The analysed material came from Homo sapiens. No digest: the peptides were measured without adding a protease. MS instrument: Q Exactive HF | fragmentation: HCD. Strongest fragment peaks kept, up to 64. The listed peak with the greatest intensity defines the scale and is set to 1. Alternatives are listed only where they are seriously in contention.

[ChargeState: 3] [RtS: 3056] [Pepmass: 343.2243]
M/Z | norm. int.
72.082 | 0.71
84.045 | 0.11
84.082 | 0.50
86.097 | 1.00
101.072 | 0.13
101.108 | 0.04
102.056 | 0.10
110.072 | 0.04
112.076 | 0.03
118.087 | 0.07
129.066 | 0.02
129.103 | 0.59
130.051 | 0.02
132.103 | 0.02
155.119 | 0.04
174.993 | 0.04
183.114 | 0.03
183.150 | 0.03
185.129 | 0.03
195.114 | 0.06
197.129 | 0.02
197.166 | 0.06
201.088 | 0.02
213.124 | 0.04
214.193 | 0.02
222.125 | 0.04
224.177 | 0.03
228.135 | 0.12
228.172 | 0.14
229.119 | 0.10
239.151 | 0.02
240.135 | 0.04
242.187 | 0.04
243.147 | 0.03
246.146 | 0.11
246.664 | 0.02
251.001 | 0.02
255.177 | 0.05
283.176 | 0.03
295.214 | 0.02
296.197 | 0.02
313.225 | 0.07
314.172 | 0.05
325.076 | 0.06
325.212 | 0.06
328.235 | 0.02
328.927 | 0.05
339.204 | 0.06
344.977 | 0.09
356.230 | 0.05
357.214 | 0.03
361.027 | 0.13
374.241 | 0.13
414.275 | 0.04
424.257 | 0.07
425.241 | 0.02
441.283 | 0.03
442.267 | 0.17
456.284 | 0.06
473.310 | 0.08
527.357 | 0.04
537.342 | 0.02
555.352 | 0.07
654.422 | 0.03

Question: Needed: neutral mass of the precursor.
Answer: The m/z less the proton mass (1.00728), all multiplied by 3, is 1026.651 Da.

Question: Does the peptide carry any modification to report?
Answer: No.

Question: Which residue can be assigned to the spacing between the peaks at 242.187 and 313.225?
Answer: The spacing of 71.038 matches alanine (A), whose residue mass is 71.037.

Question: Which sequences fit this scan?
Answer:
* KLAEIVKQV (confidence 0.99)

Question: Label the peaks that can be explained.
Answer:
imm. V: 72.08
imm. E-H2O: 84.05
imm. K-NH3: 84.08
imm. L/I: 86.10
imm. Q: 101.07
a1: 101.11
imm. E: 102.06
y1: 118.09
internal LA: 185.13
internal AE: 201.09
b4-NH3++: 213.12
a2: 214.19
b2-H2O: 224.18
y2-H2O: 228.14
internal VK: 228.17
y2-NH3: 229.12
y6+++: 239.15
b2: 242.19
y2: 246.15
b3-H2O: 295.21
b3-NH3: 296.20
b3: 313.23
internal LAE: 314.17
y3-H2O: 356.23
y3-NH3: 357.21
y3: 374.24
a4: 414.28
b4-H2O: 424.26
b4-NH3: 425.24
b4: 442.27
y4-NH3: 456.28
y4: 473.31
a5: 527.36
b5-H2O: 537.34
b5: 555.35
b6: 654.42